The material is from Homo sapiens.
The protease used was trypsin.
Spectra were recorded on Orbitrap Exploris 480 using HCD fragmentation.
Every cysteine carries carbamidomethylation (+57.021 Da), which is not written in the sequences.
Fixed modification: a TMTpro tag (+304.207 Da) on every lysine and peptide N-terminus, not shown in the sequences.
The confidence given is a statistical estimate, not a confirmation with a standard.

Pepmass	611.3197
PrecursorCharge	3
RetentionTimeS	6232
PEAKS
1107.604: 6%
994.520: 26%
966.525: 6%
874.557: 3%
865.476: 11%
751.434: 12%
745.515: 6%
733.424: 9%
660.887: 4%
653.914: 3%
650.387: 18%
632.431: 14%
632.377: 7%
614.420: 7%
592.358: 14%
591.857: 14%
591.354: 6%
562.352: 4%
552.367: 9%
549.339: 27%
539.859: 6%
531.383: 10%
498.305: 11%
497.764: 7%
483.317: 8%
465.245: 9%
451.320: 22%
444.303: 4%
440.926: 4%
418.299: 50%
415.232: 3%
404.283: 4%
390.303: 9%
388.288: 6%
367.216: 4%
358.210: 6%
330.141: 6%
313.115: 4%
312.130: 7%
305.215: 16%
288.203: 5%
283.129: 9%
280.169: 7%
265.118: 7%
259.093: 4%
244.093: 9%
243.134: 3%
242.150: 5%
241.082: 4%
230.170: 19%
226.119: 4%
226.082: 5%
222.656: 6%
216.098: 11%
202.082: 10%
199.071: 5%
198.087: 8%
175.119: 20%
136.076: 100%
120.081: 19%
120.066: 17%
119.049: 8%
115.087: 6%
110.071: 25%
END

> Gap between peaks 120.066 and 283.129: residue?
The peaks are 163.063 apart, matching tyrosine (Y) with residue mass 163.063.

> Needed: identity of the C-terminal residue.
Threonine [T].

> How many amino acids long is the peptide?
Its length is 13 residues.

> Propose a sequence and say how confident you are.
- LMTTNEIQSNIYT [secure, 99%]

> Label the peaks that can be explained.
136.076 -> immonium Y | 418.299 -> b1 | 549.339 -> b2 | 994.520 -> b6 | 650.387 -> b3 | 120.066 -> y1 | 305.215 -> whole tag | 751.434 -> b4 | 216.098 -> int. TN | 865.476 -> b5 | 202.082 -> int. SN | 390.303 -> a1 | 283.129 -> y2 | 244.093 -> int. NE | 733.424 -> b4-18 | 198.087 -> int. TN-18 | 312.130 -> int. QSN-18 | 265.118 -> y2-18 | 632.377 -> b3-18 | 966.525 -> a6 | 330.141 -> int. QSN | 1107.604 -> b7 | 242.150 -> int. IQ | 226.082 -> int. NE-18 | 243.134 -> int. EI

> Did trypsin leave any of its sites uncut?
None.

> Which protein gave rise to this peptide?
Proteasome assembly chaperone 1 (PSMG1, O95456), residues 276 to 288.

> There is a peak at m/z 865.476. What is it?
m/z 865.476 is assigned as b5, that is, the first 5 residues (LMTTN), charge 1+.

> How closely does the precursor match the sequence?
The theoretical m/z is 611.3192, which gives an error of +0.8 ppm.